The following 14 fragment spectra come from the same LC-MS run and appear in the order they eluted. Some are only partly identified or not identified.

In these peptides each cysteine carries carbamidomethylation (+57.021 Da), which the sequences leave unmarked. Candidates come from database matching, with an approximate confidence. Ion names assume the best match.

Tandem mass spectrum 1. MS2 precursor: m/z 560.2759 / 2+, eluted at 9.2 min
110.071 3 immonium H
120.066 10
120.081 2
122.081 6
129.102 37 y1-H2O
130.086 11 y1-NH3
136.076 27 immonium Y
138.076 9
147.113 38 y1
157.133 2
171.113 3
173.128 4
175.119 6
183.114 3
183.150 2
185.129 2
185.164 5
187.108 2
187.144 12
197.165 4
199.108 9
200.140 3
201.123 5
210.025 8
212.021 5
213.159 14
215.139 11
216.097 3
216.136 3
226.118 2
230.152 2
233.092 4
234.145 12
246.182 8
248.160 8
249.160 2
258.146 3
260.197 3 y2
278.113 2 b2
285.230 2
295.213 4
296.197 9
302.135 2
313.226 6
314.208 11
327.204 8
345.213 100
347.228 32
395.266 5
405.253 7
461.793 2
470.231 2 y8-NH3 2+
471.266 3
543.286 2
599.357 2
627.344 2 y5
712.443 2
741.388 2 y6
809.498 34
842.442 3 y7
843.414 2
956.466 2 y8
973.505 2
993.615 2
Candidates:
1) YNTNHETLK | 85%
Share of listed intensity explained: 24%; Measured neutral mass: 1118.537 Da; Cleavage: one end was not made by the enzyme

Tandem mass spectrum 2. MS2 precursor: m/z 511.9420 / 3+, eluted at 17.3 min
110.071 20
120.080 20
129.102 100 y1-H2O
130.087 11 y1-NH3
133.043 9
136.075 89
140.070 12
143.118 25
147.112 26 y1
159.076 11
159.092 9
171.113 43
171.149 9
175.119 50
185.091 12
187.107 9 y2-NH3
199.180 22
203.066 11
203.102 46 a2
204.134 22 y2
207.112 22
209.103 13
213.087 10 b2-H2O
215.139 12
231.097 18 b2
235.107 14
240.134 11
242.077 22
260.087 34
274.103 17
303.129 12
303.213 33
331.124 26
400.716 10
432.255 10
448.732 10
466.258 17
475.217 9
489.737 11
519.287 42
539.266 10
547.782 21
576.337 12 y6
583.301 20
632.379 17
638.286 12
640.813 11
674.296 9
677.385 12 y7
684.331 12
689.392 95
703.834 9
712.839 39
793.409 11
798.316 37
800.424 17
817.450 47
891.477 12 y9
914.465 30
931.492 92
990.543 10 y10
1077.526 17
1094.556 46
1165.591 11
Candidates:
1) TEGQKVDVTGTTIGK | 90%
Share of listed intensity explained: 19%; Measured neutral mass: 1532.804 Da; Cleavage: one end was not made by the enzyme

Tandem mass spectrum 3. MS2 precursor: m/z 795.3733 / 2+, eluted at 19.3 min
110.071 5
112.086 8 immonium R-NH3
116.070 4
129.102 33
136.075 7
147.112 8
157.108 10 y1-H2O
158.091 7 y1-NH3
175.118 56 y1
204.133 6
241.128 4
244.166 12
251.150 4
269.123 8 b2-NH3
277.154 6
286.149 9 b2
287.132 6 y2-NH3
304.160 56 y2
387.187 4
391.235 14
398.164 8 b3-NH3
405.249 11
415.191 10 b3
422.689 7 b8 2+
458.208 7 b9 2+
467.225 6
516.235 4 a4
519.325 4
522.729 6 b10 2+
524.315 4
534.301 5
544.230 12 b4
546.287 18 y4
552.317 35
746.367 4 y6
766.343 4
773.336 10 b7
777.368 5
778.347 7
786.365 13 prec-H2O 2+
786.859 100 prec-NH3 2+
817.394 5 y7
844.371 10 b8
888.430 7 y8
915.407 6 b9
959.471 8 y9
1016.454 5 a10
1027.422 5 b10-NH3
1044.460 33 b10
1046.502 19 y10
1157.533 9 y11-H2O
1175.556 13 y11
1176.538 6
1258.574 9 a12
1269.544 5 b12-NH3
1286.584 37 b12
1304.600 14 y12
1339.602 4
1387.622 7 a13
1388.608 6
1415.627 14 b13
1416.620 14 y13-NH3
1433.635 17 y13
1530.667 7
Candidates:
1) REEESAAAAEVE[+14.0157]ER | 85%
Share of listed intensity explained: 74%; Measured neutral mass: 1588.732 Da

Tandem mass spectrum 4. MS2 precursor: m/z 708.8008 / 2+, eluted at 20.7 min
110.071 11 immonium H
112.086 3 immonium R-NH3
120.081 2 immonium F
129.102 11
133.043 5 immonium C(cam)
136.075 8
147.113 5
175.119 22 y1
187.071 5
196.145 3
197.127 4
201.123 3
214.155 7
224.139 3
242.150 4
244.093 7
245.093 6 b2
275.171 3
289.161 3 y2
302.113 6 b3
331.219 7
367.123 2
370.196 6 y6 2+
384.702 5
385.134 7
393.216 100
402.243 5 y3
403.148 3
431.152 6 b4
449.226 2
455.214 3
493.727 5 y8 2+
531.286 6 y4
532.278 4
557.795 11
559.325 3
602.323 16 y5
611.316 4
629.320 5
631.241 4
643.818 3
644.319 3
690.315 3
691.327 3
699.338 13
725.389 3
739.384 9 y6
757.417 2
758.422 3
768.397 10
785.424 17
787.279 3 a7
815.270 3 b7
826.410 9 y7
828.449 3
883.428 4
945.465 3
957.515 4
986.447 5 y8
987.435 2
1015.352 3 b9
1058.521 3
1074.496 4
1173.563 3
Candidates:
1) FN[-17.0265]GECSHAEINR | 75%
Measured neutral mass: 1415.587 Da

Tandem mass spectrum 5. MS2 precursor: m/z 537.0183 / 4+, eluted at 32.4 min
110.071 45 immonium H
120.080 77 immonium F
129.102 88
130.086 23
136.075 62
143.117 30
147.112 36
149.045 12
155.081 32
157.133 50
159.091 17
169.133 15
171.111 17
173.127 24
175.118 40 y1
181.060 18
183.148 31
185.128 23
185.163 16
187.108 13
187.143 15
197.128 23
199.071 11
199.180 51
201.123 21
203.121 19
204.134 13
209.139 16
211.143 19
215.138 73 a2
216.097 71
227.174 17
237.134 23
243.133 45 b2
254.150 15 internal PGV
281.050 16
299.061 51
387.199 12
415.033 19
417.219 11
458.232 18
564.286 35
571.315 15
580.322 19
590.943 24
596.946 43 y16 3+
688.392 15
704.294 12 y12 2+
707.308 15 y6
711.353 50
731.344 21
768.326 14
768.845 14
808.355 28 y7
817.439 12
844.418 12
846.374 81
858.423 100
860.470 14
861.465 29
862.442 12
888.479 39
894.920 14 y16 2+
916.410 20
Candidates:
1) LEIPGVKGEFEHTDANTMR at M+1 | 80%
Measured neutral mass: 2144.044 Da (M+1 peak)

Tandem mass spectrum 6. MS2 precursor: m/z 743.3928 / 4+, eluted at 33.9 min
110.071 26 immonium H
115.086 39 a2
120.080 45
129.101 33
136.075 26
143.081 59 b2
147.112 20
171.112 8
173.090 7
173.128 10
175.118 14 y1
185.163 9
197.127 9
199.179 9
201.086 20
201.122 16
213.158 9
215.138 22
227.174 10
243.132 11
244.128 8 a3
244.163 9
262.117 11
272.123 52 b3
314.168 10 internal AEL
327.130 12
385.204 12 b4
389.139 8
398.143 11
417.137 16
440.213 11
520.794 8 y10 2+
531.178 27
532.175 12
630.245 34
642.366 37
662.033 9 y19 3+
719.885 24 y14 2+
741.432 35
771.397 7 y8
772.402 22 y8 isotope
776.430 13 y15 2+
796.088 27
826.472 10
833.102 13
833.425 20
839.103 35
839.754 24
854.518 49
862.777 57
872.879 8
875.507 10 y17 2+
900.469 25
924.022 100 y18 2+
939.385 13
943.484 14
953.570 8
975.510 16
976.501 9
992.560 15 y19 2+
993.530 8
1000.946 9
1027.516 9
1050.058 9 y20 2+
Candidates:
1) AAELAEASKDHPVVLPVSDRIPAGQVGSR at M+1 | 90%
Share of listed intensity explained: 34%; Measured neutral mass: 2969.542 Da (M+1 peak)

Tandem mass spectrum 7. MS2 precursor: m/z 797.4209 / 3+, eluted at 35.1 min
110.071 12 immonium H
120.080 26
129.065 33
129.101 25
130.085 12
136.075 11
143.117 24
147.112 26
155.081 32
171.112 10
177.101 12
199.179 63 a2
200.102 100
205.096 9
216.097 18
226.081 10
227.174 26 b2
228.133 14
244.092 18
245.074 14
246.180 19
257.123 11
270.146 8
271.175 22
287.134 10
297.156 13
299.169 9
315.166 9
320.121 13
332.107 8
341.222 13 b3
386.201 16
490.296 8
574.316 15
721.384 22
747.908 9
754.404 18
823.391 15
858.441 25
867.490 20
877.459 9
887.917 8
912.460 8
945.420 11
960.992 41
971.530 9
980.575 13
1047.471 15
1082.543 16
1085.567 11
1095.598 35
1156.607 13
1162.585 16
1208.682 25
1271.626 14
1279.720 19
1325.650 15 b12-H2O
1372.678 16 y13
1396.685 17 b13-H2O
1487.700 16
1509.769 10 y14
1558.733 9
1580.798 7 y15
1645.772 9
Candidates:
1) LLNHSELAHAPCAPGTLETLSR at M+3 | 35%
Measured neutral mass: 2389.241 Da (M+3 peak)

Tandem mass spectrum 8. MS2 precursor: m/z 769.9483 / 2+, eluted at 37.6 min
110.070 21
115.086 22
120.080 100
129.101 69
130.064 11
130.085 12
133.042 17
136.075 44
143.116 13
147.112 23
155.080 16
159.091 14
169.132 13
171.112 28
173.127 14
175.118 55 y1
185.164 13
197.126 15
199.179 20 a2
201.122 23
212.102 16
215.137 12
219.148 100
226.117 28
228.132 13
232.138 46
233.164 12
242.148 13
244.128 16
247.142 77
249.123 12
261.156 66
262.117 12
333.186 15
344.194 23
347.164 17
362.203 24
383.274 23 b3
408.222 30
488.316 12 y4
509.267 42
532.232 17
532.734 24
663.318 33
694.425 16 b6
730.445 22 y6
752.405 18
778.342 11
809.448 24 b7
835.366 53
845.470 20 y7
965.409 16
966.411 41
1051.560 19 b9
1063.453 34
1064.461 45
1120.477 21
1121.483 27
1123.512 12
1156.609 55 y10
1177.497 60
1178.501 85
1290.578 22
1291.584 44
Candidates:
1) LLRPVDDLELTVR | 75%
Measured neutral mass: 1537.882 Da

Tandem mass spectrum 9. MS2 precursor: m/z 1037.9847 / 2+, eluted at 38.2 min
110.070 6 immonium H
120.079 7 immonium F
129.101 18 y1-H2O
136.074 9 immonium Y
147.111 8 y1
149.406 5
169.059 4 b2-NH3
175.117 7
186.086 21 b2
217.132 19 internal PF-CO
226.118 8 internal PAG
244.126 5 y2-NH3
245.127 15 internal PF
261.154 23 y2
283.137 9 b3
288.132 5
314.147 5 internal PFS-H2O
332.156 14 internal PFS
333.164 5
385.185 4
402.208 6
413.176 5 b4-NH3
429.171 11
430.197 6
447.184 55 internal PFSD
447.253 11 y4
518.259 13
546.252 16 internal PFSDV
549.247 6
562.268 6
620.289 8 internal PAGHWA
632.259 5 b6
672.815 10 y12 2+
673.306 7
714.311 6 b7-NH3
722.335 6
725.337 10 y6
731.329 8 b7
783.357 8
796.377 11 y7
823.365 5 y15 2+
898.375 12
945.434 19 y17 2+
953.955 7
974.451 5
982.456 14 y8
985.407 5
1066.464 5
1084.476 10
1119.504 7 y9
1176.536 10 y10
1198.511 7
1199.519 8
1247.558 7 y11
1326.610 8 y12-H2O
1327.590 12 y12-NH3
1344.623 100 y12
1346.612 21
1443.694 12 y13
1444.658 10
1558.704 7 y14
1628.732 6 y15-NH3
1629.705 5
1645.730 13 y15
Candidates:
1) ANPFSDVPAGHWAYDSVNK | 99%
Share of listed intensity explained: 74%; Measured neutral mass: 2073.955 Da; Cleavage: one end was not made by the enzyme

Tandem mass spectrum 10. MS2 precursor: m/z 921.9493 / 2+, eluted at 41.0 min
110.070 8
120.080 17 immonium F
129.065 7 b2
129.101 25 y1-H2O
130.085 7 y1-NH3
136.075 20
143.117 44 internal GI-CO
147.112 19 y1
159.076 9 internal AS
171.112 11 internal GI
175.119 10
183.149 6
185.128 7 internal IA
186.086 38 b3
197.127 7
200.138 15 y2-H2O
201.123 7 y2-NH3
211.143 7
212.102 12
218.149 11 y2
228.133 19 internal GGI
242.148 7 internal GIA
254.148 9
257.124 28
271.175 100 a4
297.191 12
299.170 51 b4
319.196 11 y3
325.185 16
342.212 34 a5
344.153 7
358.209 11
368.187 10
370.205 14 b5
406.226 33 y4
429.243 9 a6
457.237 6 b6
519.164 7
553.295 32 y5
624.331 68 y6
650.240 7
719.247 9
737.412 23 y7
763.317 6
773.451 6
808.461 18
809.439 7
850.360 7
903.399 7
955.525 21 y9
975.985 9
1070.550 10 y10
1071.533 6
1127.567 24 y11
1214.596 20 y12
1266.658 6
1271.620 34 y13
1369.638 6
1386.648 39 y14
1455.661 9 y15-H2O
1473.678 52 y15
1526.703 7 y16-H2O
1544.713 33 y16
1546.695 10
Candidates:
1) AGGIASN[+0.9840]GSGDFAIAFSTAK | 99%
Share of listed intensity explained: 76%; Measured neutral mass: 1841.884 Da

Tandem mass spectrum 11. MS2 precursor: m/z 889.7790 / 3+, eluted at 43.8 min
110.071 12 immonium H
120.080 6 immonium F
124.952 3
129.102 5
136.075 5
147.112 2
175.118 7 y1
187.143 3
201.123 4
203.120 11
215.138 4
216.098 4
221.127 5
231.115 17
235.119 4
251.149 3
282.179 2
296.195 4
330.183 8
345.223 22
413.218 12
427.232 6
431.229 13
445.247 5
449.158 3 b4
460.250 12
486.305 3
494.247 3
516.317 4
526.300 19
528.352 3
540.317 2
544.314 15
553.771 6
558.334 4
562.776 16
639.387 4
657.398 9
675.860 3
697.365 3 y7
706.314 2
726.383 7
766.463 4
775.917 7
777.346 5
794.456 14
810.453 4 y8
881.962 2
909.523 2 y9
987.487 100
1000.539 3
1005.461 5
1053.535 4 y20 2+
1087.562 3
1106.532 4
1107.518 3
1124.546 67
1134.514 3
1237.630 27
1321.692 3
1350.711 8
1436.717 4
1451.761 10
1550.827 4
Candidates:
1) ADFDLPHDVSVVNPDHVIAHLSGGR | 75%
Measured neutral mass: 2666.315 Da

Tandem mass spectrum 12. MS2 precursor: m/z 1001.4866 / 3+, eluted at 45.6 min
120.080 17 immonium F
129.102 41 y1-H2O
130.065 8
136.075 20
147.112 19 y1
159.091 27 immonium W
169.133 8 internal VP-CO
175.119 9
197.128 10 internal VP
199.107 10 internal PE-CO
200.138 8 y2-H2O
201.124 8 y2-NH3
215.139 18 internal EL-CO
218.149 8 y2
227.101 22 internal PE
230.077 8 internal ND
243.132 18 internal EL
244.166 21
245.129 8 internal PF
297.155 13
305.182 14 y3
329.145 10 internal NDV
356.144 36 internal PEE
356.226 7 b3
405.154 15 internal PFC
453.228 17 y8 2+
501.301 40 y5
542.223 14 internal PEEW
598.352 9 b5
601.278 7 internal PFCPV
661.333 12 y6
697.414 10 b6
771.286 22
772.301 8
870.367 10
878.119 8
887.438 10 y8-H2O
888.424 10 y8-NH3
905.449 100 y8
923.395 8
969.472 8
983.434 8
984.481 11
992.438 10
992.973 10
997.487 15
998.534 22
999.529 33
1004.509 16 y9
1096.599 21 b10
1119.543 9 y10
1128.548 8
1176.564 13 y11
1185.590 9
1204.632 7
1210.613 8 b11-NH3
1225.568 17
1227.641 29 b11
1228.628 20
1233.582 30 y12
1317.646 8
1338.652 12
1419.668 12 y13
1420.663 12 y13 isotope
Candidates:
1) VKQELVANDVMPEEWGGDVPFCPVSAK at M+1 | 99%
Share of listed intensity explained: 68%; Measured neutral mass: 3001.438 Da (M+1 peak)

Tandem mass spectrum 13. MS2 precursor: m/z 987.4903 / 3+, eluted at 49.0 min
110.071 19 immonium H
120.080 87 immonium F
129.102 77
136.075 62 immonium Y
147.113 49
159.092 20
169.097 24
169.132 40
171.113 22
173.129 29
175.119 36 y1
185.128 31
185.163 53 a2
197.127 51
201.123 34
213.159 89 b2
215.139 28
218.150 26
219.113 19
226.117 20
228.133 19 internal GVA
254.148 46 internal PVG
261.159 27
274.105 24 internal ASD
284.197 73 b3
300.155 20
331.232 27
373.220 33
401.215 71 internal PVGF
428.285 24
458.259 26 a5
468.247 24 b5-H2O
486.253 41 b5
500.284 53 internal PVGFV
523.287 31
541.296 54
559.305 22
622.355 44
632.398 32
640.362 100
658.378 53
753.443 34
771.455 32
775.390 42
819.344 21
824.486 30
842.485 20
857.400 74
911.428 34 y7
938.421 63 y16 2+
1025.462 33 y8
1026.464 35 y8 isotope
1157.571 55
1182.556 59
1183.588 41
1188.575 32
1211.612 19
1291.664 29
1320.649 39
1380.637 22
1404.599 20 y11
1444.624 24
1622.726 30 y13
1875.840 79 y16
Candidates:
1) VLASDVPVGFVPGVAFYTDNPEVNHCR at M+1 | 90%
Share of listed intensity explained: 40%; Measured neutral mass: 2959.449 Da (M+1 peak)

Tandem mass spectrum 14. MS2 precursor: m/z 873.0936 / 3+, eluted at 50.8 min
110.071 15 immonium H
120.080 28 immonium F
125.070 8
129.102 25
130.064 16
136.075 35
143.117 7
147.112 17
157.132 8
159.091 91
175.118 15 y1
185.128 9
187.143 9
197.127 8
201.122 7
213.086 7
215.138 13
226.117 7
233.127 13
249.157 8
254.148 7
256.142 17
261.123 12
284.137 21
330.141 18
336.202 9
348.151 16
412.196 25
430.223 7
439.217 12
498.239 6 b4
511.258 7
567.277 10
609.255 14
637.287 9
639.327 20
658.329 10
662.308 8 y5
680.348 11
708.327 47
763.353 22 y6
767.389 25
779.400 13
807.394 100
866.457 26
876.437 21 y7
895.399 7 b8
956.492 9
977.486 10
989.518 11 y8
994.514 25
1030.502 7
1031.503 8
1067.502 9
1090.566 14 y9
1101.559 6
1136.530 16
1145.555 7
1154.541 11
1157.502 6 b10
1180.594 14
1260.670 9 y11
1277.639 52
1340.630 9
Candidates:
1) VHFNPDNAFDAEGLTLLTQETER | 90%
Share of listed intensity explained: 15%; Measured neutral mass: 2616.259 Da
Likely co-fragmented peptide: VVHGEDAVPYSWPWQVSLQYEK, charge 3, m/z 873.10; its peaks: 147.11 y1; 336.20 b3; 439.22 y3; 567.28 y4; 637.29 b6; 708.33 b7; 767.39 y6; 807.39 b8; 866.46 y7; 994.51 y8; 1067.50 b10; 1154.54 b11; 1180.59 y9; 1277.64 y10

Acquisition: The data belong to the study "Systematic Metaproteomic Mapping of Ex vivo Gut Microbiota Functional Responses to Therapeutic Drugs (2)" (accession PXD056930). The study tests how 312 therapeutic compounds affect the metaproteomes of six ex vivo cultured human gut microbiota, looking at functional redundancy and antimicrobial resistance proteins. This deposit holds two label-free runs from the drug-screen plates. Enzymatic digestion was performed using trypsin. Tandem mass spectra were obtained on Orbitrap Exploris 480 by means of HCD fragmentation.